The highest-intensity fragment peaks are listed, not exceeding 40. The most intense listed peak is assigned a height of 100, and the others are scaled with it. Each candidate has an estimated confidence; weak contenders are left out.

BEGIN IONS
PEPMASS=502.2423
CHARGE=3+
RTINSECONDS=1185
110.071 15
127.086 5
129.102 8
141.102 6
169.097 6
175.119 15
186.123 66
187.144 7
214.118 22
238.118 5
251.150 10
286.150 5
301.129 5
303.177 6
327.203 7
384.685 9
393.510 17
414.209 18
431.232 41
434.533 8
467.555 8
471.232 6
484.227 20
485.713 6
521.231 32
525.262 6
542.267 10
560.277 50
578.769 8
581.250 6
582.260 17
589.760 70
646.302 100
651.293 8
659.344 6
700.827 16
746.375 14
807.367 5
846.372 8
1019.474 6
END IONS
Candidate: NVIHASDSVEGAQR with a sodium ion in place of a proton (+21.982 Da) (unlocalised), probability 90%
From protein: Nucleoside diphosphate kinase, mitochondrial (NME4, O00746) | Organism: Homo sapiens | Precursor neutral mass: 1503.705 Da
Peak identities:
110.071 imm H
175.119 y1
186.123 a2
214.118 b2
251.150 int(IH)
286.150 y2-NH3
303.177 y2
327.203 b3
393.510 y11+++
414.209 y4-NH3
431.232 y4
485.713 y9++
521.231 y10++
542.267 y5-H2O
560.277 y5
581.250 y11-NH3++
589.760 y11++
646.302 y12++
659.344 y6
746.375 y7
846.372 b8

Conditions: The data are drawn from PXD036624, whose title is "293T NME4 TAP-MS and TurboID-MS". The sample was sourced from Homo sapiens. The digestion used trypsin. MS2 spectra: HCD, acquired on Q Exactive HF.